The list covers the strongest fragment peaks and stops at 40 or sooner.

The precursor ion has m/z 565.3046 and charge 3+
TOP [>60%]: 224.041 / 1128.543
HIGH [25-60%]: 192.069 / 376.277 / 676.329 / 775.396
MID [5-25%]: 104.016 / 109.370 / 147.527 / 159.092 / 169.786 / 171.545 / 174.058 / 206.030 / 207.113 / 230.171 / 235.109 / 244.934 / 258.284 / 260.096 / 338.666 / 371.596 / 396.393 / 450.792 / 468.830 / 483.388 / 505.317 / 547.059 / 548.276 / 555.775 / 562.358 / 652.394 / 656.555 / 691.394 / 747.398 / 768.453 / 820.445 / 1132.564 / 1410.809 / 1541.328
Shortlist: {"(tmt)-SC(pam)GQVVEEWK(tmt)": 0.99}
Error: +0.5 ppm | Share of listed intensity explained: 32% | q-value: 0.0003 | Taxon: Mus musculus | Measured neutral mass: 1692.892 Da | Residues whose order the peaks leave open: S1-G3
Labelled peaks:
y1 +K(tmt)	376.28
y2 +W	562.36
y3 +E	691.39
y4 +E	820.45
b3 +(tmt)-SC(pam)G	548.28
b4 +Q	676.33
b5 +V	775.40
b8 +VEE	1132.56
imm. W	159.09
tag ion	230.17

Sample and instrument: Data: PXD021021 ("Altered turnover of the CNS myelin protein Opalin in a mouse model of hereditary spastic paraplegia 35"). The specimen is from Mus musculus. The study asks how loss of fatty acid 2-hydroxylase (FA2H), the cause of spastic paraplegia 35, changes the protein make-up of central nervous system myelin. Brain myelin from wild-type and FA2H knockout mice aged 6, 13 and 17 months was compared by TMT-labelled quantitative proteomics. Proteins were subjected to digestion with trypsin. Measurements were performed with LTQ Orbitrap Velos as the instrument. The software merged each recognised isotope cluster into one peak at charge 1.